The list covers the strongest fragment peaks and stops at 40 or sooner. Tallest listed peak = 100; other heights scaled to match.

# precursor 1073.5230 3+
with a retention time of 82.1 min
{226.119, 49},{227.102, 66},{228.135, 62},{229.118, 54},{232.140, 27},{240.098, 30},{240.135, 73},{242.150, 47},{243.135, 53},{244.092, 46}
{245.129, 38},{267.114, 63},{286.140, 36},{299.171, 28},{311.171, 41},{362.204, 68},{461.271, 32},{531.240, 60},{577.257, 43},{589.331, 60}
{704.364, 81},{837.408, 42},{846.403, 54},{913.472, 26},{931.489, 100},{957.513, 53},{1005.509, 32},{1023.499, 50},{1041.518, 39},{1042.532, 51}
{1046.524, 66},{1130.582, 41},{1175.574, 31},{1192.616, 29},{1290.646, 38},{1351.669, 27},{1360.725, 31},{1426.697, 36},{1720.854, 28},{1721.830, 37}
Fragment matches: 577.257 y5; 837.408 y7; 1023.499 y8; 1351.669 y11; 1005.509 b9; 1720.854 b16; 226.119 b3-H2O; 1426.697 b25-H2O 2+
Peptide: VGSANC[+57.0215]RLFSLTEAVDFAEKWFINNDSK (60%)
Precursor neutral mass: 3217.547 Da

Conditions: Recorded for this sample: organism: Bacillus sp. Protein cleavage by trypsin.